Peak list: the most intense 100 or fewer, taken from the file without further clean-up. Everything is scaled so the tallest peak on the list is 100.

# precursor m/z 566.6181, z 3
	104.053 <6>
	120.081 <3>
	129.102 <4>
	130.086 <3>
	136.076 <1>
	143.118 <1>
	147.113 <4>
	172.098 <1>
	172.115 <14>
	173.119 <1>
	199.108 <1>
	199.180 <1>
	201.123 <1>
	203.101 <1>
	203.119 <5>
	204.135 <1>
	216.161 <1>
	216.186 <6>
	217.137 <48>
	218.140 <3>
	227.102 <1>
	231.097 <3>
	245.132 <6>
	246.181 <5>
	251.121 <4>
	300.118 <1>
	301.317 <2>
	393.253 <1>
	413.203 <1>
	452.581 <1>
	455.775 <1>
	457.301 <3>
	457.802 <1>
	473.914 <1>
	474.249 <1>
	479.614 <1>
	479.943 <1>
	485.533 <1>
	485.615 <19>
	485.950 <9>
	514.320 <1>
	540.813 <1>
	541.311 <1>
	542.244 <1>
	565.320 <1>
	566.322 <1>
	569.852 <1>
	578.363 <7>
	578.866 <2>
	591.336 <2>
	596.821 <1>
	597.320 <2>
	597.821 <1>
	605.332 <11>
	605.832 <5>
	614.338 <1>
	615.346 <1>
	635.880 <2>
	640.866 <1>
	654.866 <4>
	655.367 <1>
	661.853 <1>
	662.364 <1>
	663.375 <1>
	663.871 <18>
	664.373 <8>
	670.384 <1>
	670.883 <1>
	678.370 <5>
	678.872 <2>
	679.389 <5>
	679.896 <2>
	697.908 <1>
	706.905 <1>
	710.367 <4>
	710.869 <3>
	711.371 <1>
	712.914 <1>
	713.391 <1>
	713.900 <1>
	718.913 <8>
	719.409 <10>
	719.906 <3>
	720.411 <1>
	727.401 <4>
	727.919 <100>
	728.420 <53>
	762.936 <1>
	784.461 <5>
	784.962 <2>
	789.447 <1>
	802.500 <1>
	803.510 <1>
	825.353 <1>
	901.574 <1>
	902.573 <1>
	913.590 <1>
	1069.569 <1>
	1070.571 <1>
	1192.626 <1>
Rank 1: FMPESPRFLLEM[+15.9949]GK
Est. probability: 0.90
PTMs: oxidation on M12 | Calculated monoisotopic mass: 1696.8317 Da | Intensity explained: 10% | Bonds covered: 5 of 13 | Precursor neutral mass: 1696.832 Da | Order not shown by the fragments: F1-M2, S5-M12
Peak annotations:
- imm. M, 104.053
- imm. F, 120.081
- y1-18, 129.102
- y1-17, 130.086
- y1, 147.113
- y2, 204.135
- a2, 251.121
- y12^3, 473.914
- y12^3 iso1, 474.249
- y10-64^2, 565.320
- y10^2, 597.320
- y10^2 iso1, 597.821
- y11^2, 661.853
- y12-64^2, 678.370
- y12-64^2 iso1, 678.872
- y12^2, 710.367
- y12^2 iso1, 710.869
- y12^2 iso2, 711.371
- y7-64, 789.447

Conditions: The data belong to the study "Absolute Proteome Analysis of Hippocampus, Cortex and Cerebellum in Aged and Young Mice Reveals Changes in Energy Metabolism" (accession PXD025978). The sample is from Mus musculus. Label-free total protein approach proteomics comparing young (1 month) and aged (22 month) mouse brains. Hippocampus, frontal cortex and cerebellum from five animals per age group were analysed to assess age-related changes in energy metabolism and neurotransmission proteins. Experimental condition: strain: C57BL/10J; extract: SDS lysate, MED FASP LysC and trypsin digest. The protease here was trypsin. The instrument in this experiment was Q Exactive HF; ions were fragmented by HCD.